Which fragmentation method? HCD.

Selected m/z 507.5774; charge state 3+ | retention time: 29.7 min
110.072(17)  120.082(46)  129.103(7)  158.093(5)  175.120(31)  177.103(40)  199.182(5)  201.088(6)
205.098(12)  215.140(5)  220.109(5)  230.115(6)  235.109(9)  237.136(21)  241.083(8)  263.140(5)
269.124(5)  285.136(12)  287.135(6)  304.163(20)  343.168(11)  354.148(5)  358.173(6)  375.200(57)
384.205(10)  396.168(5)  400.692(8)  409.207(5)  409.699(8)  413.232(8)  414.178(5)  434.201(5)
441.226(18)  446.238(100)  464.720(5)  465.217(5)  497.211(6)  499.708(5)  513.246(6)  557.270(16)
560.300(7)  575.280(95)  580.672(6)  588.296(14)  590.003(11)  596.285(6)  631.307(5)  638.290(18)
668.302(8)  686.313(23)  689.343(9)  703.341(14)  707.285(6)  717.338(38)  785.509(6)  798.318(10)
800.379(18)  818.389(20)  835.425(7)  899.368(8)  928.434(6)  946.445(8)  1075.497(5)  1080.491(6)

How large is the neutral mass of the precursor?
From (m/z − 1.00728) × 3 we get 1519.710 Da.

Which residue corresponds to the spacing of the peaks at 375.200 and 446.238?
With a residue mass of 71.037, alanine (A) matches the gap of 71.038.

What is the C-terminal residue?
Arginine [R].

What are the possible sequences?
GFVHFETQEAAER
Reliability: 99%

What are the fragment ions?
* 175.12 = y1+ +R
* 375.20 = y3+ +AE
* 446.24 = y4+ +A
* 575.28 = y5+ +E
* 703.34 = y6+ +Q
* 1080.49 = y9+ +FET
* 205.10 = b2+ +GF
* 304.16 = b3+ +V
* 441.23 = b4+ +H
* 588.30 = b5+ +F
* 717.34 = b6+ +E
* 818.39 = b7+ +T
* 409.70 = b7++
* 946.45 = b8+ +Q
* 1075.50 = b9+ +E
* 158.09 = y1-NH3+
* 287.14 = y2-NH3+
* 358.17 = y3-NH3+
* 557.27 = y5-H2O+
* 686.31 = y6-NH3+
* 343.17 = y6-H2O++
* 800.38 = b7-H2O+
* 400.69 = b7-H2O++
* 928.43 = b8-H2O+
* 464.72 = b8-H2O++
* 465.22 = b8-NH3++
* 177.10 = a2+
* 413.23 = a4+
* 560.30 = a5+
* 689.34 = a6+
* 201.09 = internal EA
* 230.12 = internal TQ
* 237.14 = internal VH
* 285.14 = internal HF
* 384.21 = internal FVH
* 396.17 = internal HFE-H2O
* 414.18 = internal HFE
* 513.25 = internal VHFE
* 110.07 = immonium H
* 120.08 = immonium F

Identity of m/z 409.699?
m/z: 409.699 | Ion: b7++ | Description: the first 7 residues (GFVHFET), charge 2+

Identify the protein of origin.
Polyadenylate-binding protein 1 (PABPC1, P11940), residues 141 to 153.